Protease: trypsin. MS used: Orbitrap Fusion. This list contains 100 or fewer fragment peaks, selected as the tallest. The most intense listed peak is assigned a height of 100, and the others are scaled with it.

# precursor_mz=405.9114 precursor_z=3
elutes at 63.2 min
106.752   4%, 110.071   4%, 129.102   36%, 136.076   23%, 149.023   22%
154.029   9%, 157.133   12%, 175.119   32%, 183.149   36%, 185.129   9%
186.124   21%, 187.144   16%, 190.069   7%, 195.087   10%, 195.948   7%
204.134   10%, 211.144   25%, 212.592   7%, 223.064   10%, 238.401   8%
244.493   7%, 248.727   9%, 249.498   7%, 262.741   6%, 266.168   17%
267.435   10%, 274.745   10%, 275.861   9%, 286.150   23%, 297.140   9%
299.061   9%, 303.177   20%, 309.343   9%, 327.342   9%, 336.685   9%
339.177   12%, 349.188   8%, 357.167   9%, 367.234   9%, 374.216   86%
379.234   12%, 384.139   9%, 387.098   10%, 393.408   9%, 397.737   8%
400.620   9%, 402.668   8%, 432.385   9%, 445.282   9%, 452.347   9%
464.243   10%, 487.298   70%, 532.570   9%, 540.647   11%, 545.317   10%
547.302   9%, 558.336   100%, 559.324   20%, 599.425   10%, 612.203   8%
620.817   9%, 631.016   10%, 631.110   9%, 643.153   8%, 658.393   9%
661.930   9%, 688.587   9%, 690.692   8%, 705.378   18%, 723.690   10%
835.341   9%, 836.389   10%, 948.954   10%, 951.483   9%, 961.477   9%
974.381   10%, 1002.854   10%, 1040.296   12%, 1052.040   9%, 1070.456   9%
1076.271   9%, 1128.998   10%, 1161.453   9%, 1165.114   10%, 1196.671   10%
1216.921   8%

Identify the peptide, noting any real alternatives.
GKPLYVALAQR (almost certain)

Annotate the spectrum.
136.076 imm. Y; 175.119 y1; 186.124 b2; 286.150 y2-NH3; 303.177 y2; 374.216 y3; 379.234 b4-NH3; 487.298 y4; 558.336 y5; 559.324 b5; 658.393 b6

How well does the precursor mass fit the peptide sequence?
The theoretical m/z is 405.9118, which gives an error of -1.0 ppm.